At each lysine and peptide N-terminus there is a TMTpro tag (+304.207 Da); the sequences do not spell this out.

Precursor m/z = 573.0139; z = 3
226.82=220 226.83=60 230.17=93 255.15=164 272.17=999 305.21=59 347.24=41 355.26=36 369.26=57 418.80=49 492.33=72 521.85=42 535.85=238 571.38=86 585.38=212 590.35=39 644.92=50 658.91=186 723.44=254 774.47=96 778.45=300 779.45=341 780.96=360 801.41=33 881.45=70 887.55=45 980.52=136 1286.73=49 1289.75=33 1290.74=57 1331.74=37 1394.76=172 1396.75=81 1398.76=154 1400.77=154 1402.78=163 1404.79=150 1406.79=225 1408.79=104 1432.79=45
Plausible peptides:
* KVFSVFEPR, 99%
Mods: only the fixed ones
Theoretical neutral mass: 1716.0220 Da
Matched intensity: 43%
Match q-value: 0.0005
Protein: Mpl protein (mpl, Q6MLQ5)
Protein's organism: Bdellovibrio bacteriovorus
Precursor neutral mass: 1716.020 Da
Residues whose order the peaks leave open: P8-R9
Peak assignments: 255.15: y2-NH3, 272.17: y2, 305.21: whole tag, 369.26: b1 2+, 418.80: b2 2+, 492.33: b3 2+, 535.85: b4 2+, 585.38: b5 2+, 658.91: b6 2+, 723.44: b7 2+, 881.45: y7, 980.52: y8

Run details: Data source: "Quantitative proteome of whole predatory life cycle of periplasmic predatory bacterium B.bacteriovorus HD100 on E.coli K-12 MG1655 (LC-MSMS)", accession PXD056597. Material from Bdellovibrio bacteriovorus HD100 was analysed. Digestion: trypsin. Tandem mass spectra were obtained on Orbitrap Fusion Lumos.